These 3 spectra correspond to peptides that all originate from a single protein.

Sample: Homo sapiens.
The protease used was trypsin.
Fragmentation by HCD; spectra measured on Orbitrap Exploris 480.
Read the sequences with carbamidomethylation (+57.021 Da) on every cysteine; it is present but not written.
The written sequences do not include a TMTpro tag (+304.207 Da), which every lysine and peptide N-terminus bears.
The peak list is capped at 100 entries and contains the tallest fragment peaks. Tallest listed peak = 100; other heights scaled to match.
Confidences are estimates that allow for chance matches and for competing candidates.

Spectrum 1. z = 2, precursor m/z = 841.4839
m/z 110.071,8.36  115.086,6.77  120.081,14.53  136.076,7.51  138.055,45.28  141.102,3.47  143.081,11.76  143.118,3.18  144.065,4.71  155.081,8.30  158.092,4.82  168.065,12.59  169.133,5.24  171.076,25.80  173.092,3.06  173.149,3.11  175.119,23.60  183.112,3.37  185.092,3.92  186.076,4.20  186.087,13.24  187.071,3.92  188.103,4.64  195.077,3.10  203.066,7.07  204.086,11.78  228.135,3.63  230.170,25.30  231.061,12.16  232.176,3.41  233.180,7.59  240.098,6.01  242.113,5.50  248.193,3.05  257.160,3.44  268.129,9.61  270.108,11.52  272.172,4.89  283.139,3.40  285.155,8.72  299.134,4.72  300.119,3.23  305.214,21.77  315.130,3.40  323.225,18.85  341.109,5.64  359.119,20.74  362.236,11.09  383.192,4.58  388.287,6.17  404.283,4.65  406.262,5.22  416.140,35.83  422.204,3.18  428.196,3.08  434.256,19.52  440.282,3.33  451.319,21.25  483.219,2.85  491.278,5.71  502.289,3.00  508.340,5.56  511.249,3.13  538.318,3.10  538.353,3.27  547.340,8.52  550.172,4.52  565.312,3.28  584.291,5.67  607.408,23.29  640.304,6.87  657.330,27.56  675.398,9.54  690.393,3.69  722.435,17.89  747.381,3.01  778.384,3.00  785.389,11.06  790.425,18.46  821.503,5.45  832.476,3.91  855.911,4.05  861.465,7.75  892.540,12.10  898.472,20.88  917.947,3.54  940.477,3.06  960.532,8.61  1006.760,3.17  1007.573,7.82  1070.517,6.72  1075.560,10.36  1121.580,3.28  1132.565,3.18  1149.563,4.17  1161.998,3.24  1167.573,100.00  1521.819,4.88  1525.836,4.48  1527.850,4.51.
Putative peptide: EIQN[Deamidated]AVN[Deamidated]GVK
Conf.: almost certain, 99%
Lower-ranked matches: n/a
Peak identities: 305.214 [whole tag]; 406.262 [a1]; 434.256 [b1]; 451.319 [y1]; 547.340 [b2]; 607.408 [y3]; 675.398 [b3]; 722.435 [y4]; 790.425 [b4]; 821.503 [y5]; 832.476 [precursor-H2O++]; 861.465 [b5]; 892.540 [y6]; 960.532 [b6]; 1007.573 [y7]; 1075.560 [b7]

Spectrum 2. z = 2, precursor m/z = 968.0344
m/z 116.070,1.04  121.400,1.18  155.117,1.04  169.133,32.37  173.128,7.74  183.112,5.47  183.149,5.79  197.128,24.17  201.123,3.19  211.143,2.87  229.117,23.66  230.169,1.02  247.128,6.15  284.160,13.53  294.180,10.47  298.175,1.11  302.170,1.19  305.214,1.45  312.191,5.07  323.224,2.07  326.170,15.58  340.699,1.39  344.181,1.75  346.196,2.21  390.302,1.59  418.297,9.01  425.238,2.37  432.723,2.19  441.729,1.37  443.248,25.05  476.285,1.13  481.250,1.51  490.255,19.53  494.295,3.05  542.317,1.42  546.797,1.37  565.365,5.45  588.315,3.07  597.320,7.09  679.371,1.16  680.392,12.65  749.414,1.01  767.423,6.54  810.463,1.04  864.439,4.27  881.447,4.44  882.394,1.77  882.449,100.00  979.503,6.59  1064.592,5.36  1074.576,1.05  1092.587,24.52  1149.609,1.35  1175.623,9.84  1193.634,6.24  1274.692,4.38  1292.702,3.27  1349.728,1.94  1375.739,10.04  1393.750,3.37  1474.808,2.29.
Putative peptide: LFDSDPITVTVPVEV
Conf.: almost certain, 99%
Lower-ranked matches: n/a
Peak identities: 169.133 [int VP-CO]; 173.128 [int TV-CO]; 183.112 [int TV-H2O]; 183.149 [int PI-CO]; 197.128 [int VP]; 201.123 [int TV]; 211.143 [int PI]; 229.117 [y2-H2O]; 247.128 [y2]; 284.160 [int TVT-H2O]; 294.180 [int PIT-H2O]; 298.175 [int TVP]; 302.170 [int TVT]; 305.214 [whole tag]; 312.191 [int PIT]; 326.170 [int DPI]; 346.196 [y3]; 390.302 [a1]; 418.297 [b1]; 425.238 [y4-H2O]; 443.248 [y4]; 542.317 [y5]; 565.365 [b2]; 680.392 [b3]; 749.414 [b4-H2O]; 767.423 [b4]; 864.439 [b5-H2O]; 882.449 [b5]; 979.503 [b6]; 1064.592 [a7]; 1074.576 [b7-H2O]; 1092.587 [b7]; 1175.623 [b8-H2O]; 1193.634 [b8]; 1274.692 [b9-H2O]; 1292.702 [b9]; 1375.739 [b10-H2O]; 1393.750 [b10]; 1474.808 [b11-H2O]

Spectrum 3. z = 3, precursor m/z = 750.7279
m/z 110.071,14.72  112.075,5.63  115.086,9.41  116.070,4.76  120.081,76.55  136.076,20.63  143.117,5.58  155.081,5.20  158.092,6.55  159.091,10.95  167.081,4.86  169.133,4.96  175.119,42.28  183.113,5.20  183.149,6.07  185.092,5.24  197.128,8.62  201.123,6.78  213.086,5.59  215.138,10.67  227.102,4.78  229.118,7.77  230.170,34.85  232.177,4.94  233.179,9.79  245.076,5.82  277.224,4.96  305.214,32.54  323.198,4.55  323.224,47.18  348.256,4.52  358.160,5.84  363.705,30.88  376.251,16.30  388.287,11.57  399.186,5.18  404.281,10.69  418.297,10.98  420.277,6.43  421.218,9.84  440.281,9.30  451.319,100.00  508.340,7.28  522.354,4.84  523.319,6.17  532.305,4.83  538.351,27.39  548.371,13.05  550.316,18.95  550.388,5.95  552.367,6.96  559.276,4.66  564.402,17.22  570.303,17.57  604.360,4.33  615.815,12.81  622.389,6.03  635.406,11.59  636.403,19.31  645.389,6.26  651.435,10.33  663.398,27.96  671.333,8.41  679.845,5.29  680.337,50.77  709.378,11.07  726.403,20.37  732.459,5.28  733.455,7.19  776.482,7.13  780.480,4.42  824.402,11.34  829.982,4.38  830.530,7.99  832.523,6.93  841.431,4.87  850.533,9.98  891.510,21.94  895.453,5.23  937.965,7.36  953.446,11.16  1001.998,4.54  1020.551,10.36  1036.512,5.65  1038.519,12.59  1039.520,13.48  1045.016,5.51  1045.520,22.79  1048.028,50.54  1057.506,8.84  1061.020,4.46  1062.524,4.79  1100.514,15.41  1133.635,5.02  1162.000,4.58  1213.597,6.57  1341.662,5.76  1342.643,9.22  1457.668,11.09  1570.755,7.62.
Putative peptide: ASSIIDELFQ[Deamidated]DRFFTR
Conf.: almost certain, 99%
Lower-ranked matches: n/a
Peak identities: 120.081 [immonium F]; 158.092 [y1-NH3]; 175.119 [y1]; 183.113 [int SI-H2O]; 201.123 [int SI]; 229.118 [int ID]; 245.076 [int DE]; 305.214 [whole tag]; 348.256 [a1]; 358.160 [int IDE]; 363.705 [y5++]; 376.251 [b1]; 421.218 [y6++]; 532.305 [b3-H2O]; 550.316 [b3]; 559.276 [y8++]; 570.303 [y4]; 615.815 [y9++]; 635.406 [a4]; 645.389 [b4-H2O]; 663.398 [b4]; 671.333 [y10-H2O++]; 680.337 [y10++]; 709.378 [y5-NH3]; 726.403 [y5]; 776.482 [b5]; 824.402 [y6-NH3]; 841.431 [y6]; 891.510 [b6]; 937.965 [y15++]; 953.446 [y7-NH3]; 1020.551 [b7]; 1100.514 [y8-NH3]; 1133.635 [b8]; 1213.597 [y9-NH3]; 1341.662 [y10-H2O]; 1342.643 [y10-NH3]; 1457.668 [y11-NH3]; 1570.755 [y12-NH3]

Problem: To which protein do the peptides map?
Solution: Clusterin (CLU, P10909).

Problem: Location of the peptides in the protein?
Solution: EIQNAVNGVK (45-54), ASSIIDELFQDRFFTR (183-198), LFDSDPITVTVPVEV (409-423).

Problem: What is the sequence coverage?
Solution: Coverage 9% (41/449 residues).